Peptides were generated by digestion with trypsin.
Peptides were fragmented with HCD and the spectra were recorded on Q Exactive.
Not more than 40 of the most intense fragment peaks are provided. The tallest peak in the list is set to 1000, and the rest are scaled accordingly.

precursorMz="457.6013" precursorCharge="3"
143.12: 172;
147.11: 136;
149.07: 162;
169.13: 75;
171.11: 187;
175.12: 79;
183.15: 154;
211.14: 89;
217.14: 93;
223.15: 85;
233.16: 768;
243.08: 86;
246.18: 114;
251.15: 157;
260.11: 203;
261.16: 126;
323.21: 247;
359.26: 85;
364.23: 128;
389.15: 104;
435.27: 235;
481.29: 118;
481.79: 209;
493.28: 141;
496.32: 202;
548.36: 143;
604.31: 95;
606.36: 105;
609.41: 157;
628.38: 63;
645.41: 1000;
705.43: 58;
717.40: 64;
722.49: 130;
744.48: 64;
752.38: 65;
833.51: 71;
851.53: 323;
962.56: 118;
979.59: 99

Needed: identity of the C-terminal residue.
Lysine, written K.

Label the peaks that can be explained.
147.11: y1
246.18: y2
359.26: y3
496.32: y4
609.41: y5
722.49: y6
851.53: y7
979.59: y8
261.16: b2
962.56: y8-NH3
481.29: y8-H2O²⁺
481.79: y8-NH3²⁺
233.16: a2
364.23: internal LLH
389.15: internal MQE
493.28: internal ELLH

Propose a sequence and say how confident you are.
- FIMQELLHIVK - secure
Probably co-isolated: GLVPILFR, charge 2, m/z 457.79; its peaks: b2 171.11, y1 175.12, y3 435.27, y4 548.36, y5 645.41, y6 744.48